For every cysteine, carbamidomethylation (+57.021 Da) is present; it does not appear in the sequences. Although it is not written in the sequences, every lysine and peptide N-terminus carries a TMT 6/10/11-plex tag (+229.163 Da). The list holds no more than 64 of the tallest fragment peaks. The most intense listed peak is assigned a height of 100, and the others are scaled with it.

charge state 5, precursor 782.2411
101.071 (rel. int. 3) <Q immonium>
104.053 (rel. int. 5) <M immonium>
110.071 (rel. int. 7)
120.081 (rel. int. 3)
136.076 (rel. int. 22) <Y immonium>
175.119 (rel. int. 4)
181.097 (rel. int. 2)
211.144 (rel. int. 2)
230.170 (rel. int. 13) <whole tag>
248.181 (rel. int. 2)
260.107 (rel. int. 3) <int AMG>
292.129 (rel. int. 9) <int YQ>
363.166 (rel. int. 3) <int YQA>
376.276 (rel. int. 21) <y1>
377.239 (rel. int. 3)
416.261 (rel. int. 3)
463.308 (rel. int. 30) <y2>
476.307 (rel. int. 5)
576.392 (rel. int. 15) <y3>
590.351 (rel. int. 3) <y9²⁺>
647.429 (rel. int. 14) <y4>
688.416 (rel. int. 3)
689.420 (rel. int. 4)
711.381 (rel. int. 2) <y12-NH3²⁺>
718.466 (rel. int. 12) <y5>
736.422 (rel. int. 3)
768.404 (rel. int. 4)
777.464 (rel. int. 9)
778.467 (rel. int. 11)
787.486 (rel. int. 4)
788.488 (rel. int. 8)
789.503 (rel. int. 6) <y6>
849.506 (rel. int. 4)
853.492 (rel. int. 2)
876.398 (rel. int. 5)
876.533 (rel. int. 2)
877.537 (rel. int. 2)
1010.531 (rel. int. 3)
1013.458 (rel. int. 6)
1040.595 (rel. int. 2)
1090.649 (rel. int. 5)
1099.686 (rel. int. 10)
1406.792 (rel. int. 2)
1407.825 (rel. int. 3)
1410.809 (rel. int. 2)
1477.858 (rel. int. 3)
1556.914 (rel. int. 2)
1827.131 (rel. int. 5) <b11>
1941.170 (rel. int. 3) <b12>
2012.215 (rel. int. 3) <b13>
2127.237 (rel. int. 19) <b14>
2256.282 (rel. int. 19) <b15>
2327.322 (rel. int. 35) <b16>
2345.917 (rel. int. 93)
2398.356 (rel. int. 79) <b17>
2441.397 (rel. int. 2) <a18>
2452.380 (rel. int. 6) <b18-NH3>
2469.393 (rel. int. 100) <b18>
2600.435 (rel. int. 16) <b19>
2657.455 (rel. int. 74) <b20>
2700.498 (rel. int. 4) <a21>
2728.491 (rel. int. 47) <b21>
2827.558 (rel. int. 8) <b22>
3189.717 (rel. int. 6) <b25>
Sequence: AVGKEELGKNINADEAAAMGAVYQAAALSK, confident, 99%
Calculated monoisotopic mass: 3906.1696 Da
Intensity explained: 72%
Bond coverage: 18 of 29
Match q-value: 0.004
Species: Homo sapiens
Observed mass: 3906.169 Da

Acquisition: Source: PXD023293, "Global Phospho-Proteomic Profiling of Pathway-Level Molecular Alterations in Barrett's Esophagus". This one is from Homo sapiens. The sample: material: esophageal biopsy; multiplexed: Barrett's esophagus, paired adjacent normal and non-Barrett's control biopsies. Protease: trypsin. Run on Q Exactive HF-X. Charge deconvolution was applied to those fragments whose charge was readable.